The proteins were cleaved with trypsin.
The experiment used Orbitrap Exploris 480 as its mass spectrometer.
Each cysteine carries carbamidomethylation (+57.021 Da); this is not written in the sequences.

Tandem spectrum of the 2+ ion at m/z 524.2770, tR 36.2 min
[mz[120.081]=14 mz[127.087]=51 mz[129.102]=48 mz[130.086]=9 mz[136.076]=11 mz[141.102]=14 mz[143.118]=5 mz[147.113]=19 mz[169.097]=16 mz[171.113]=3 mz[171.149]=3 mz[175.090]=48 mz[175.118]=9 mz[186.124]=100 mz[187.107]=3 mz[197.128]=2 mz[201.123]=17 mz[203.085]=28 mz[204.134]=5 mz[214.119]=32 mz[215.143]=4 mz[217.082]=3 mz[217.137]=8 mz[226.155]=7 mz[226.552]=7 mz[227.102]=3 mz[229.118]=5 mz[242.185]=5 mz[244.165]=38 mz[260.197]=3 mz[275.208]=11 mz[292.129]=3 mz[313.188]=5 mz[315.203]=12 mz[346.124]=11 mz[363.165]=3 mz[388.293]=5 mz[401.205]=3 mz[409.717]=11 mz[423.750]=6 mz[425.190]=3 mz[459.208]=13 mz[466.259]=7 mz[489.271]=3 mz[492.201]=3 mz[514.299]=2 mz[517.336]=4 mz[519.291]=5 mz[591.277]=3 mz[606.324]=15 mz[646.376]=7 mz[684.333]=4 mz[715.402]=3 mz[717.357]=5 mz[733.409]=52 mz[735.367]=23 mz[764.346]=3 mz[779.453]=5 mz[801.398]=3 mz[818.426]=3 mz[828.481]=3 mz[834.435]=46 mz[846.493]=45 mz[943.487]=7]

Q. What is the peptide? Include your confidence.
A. NVVESGFAPK
P(correct): 99%

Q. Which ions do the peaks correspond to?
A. 147.113 [y1], 244.165 [y2], 315.203 [y3], 519.291 [y5], 606.324 [y6], 735.367 [y7], 834.435 [y8], 214.119 [b2], 313.188 [b3], 129.102 [y1-H2O], 130.086 [y1-NH3], 226.155 [y2-H2O], 717.357 [y7-H2O], 186.124 [a2], 292.129 [int SGF], 363.165 [int SGFA], 120.081 [F immonium]

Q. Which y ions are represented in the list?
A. y1, y2, y3, y5, y6, y7 and y8.

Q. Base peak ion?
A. It is a2 at m/z 186.124: the first 2 residues (NV), charge 1+, minus CO.

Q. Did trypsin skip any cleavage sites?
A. It has none.